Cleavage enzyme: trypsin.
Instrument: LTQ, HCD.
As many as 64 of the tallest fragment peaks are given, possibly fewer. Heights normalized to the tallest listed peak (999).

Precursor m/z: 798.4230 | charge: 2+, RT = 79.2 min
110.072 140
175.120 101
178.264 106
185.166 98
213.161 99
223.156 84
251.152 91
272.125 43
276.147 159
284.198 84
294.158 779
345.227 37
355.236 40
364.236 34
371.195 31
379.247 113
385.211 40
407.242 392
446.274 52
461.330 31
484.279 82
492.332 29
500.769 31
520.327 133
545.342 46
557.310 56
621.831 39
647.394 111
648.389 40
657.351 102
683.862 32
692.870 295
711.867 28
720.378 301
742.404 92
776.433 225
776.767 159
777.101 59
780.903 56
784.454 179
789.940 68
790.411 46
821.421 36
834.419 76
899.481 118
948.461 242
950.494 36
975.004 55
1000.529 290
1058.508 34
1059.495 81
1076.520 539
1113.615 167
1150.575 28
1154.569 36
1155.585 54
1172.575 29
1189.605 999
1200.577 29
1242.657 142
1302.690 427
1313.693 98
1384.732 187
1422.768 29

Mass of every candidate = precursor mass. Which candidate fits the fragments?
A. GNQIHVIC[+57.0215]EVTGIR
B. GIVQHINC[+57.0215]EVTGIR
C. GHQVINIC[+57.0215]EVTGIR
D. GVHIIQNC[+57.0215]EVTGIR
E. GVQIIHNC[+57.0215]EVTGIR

D (GVHIIQNC[+57.0215]EVTGIR). Matches (b and y ions) = 6 for A, 8 for B, 6 for C, 15 for D and 9 for E.

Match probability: 99%
Assigned peaks: 1189.605 = y10 | 294.158 = b3 | 1076.520 = y9 | 1302.690 = y11 | 407.242 = b4 | 720.378 = y12(2+) | 948.461 = y8 | 276.147 = b3-H2O | 110.072 = H immonium | 520.327 = b5 | 379.247 = a4 | 175.120 = y1 | 251.152 = internal-HI | 223.156 = internal-HI-CO | 1059.495 = y9-NH3 | 834.419 = y7 | 446.274 = y4 | 545.342 = y5 | 355.236 = internal-IIQ | 648.389 = b6 | 345.227 = y3 | 1058.508 = y9-H2O | 364.236 = internal-HII | 492.332 = a5 | 1172.575 = y10-NH3 | 711.867 = y12-NH3(2+) | 1150.575 = b10